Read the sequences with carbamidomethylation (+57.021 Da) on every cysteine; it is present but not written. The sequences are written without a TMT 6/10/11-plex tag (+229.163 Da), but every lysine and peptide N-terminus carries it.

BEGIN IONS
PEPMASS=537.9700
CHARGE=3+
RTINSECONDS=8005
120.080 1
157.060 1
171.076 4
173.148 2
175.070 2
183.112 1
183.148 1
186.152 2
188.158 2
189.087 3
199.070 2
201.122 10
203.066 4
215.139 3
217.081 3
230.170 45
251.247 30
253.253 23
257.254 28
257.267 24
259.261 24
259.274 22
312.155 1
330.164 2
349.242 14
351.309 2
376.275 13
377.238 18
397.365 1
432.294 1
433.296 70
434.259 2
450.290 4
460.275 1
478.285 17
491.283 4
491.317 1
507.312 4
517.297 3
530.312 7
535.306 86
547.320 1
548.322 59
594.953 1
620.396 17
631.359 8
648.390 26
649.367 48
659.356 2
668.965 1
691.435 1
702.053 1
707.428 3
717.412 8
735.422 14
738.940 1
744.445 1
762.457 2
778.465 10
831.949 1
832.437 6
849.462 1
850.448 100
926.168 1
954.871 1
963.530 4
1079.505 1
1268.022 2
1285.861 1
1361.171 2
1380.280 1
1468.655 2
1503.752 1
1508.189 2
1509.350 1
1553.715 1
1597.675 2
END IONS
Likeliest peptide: FTGLSDITDGK
Assignment confidence: 99%
Not ruled out: none
Modified residues: only the fixed ones
Molecular formula: C66[13C]8H120N14[15N]2O23
Theoretical neutral mass: 1610.8921 Da
Precursor mass error: -2.5 ppm
Bonds covered: 10 of 10
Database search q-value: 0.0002
Neutral mass: 1610.888 Da
Order not shown by the fragments: none
Explained peaks:
imm F	120.08
internal SD-CO	175.07
internal LS-H2O	183.11
internal TD-CO	189.09
internal TD-H2O	199.07
internal LS	201.12
internal SD	203.07
internal IT	215.14
internal TD	217.08
cleaved tag	230.17
internal DIT-H2O	312.16
internal DIT	330.16
a(1)	349.24
y(1)	376.28
b(1)	377.24
y(2)	433.30
a(2)	450.29
b(2)-H2O	460.28
b(2)	478.29
a(3)	507.31
b(3)-H2O	517.30
y(3)-H2O	530.31
b(3)	535.31
y(3)	548.32
a(4)	620.40
y(4)-H2O	631.36
b(4)	648.39
y(4)	649.37
a(5)	707.43
b(5)-H2O	717.41
b(5)	735.42
y(5)-H2O	744.45
y(5)	762.46
b(6)-H2O	832.44
b(6)	850.45
b(7)	963.53

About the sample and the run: The biological source of the sample is Mytilus galloprovincialis. Sample conditions: material: oocytes; multiplexed conditions: seawater control, DMSO 1.5 M, ethylene glycol 1.5 M, each cryoprotectant with flash freezing or monitored slow freezing; fraction: 5. Peptides were generated by digestion with trypsin. Instrument for these spectra: LTQ Orbitrap Elite.